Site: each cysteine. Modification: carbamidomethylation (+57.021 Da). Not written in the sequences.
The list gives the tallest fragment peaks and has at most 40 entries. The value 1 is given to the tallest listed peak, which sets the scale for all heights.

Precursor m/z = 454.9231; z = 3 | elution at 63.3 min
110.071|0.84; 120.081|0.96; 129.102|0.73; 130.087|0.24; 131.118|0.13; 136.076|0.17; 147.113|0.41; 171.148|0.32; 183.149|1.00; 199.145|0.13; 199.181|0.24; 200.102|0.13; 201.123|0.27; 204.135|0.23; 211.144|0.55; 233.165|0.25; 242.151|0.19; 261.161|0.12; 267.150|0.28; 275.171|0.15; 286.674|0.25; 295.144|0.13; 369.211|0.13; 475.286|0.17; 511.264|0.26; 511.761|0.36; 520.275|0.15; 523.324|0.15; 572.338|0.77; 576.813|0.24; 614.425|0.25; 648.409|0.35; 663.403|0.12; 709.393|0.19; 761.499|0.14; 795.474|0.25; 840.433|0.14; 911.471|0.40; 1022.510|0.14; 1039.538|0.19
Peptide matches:
* PLIQAMHPSLAGK - 0.99
Formula: C61H103N17O16S
Theoretical neutral mass: 1361.7489 Da
Error: -1.1 ppm
Matched intensity: 68%
Cleavages seen: 10 of 12
From protein: Polyadenylate-binding protein 1 (Pabpc1, P29341)
Position in protein: 568-580
Taxon: Mus musculus
Cleavage: one end was not made by the enzyme
What each peak is: imm H (110.071); y1-H2O (129.102); y1-NH3 (130.087); y1 (147.113); a2 (183.149); internal QA (200.102); internal SL (201.123); y2 (204.135); b2 (211.144); internal IQ (242.151); y3 (275.171); y6^2 (286.674); internal PSLA (369.211); y5 (475.286); y10-H2O^2 (511.264); y10-NH3^2 (511.761); y10^2 (520.275); b5 (523.324); y6 (572.338); y11^2 (576.813); y7 (709.393); y8 (840.433); y9 (911.471); y10-NH3 (1022.510); y10 (1039.538)

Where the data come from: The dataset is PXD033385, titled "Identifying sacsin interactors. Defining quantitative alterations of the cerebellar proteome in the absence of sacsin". Organisms in this study: Homo sapiens and Mus musculus. Conditions of this sample: strain: C57BL/6; material: cerebellum; genotype: wild type; extract: whole tissue lysate (8 M urea); method: Orbitrap Exploris 480. The digest was prepared with trypsin. Method used for fragmentation: HCD.